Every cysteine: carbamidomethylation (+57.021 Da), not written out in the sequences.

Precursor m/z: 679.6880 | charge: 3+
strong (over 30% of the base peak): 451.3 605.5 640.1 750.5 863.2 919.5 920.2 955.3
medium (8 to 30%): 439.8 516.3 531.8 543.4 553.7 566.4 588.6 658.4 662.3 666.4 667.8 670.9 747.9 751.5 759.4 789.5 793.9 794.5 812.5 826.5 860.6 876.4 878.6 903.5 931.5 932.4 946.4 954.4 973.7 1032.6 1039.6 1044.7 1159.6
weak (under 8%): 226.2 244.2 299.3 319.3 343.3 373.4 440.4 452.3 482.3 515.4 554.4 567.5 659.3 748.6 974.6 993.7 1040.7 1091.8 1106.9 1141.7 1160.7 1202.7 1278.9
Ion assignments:
y3 +YLR	451.3
y3²⁺	226.2
y4 +D	566.4
y6 +AI	750.5
y7 +K	878.6
y7²⁺	439.8
y8 +D	993.7
y9²⁺ +I	553.7
y11²⁺ +GD	640.1
y13²⁺ +TD	747.9
y14²⁺ +E	812.5
y15²⁺ +T	863.2
y16²⁺ +L	919.5
y17²⁺ +A	955.3
b5	543.4
b7 +TD	759.4
b9 +GD	931.5
b10 +I	1044.7
b11 +D	1159.6
b15²⁺	793.9
y5-NH3	662.3
y7-H2O	860.6
b13-H2O²⁺	670.9
a5	515.4
y3 iso1	452.3
y4 iso1	567.5
y6 iso1	751.5
b9 iso1	932.4
b11 iso1	1160.7
Suggested sequence: KALTETDGDIDKAIDYLR (confidence 99%)
PTMs: none
Chemical formula: C88H145N23O32
Calculated monoisotopic mass: 2036.0426 Da
Precursor error: -0.2 ppm
Protein's organism: Staphylococcus aureus
Observed mass: 2036.042 Da
Order not fixed by the main ion series: T6-D7, G8-D9, A13-I14, Y16-R18

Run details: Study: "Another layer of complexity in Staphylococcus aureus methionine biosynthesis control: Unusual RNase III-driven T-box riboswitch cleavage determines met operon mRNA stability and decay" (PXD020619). Taxonomy: Staphylococcus aureus subsp. aureus str. Newman. The digesting enzyme was trypsin. MS2 resolution: low (0.5 m/z tolerance).